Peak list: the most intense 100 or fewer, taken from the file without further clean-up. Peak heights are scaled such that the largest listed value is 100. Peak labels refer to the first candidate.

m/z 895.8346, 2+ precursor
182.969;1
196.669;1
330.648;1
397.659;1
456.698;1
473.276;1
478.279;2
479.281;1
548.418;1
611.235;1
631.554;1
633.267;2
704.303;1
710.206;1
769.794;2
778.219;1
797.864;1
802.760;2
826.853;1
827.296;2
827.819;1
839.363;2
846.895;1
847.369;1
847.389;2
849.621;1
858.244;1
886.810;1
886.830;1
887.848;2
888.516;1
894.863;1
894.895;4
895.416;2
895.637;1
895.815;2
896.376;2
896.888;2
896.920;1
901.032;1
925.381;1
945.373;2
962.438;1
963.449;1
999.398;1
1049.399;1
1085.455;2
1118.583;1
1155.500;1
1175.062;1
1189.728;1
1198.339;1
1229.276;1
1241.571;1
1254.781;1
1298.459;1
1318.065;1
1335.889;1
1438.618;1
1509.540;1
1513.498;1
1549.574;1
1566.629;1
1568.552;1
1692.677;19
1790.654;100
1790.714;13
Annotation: 478.279 -> y4, 479.281 -> y4 M+1, 633.267 -> b7-H3PO4, 827.296 -> y15^2, 847.389 -> y8-H3PO4, 886.830 -> precursor-H2O^2, 945.373 -> y8, 962.438 -> y9-H3PO4, 1198.339 -> b11, 1790.654 -> precursor
Rank 1: HS(+79.97)GPNSADS(+79.97)ANDGFVR
ID confidence: tentative
Not ruled out: HSGPNS(+79.97)ADS(+79.97)ANDGFVR (tentative)
The doubt is over which residue is modified.
Protein match: Heterogeneous nuclear ribonucleoprotein F (HNRNPF, P52597)
Residues: 99-114
Precursor neutral mass: 1789.655 Da

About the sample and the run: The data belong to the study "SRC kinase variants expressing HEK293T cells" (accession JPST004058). Sample organism: Homo sapiens. The peptides come from proteins digested with trypsin.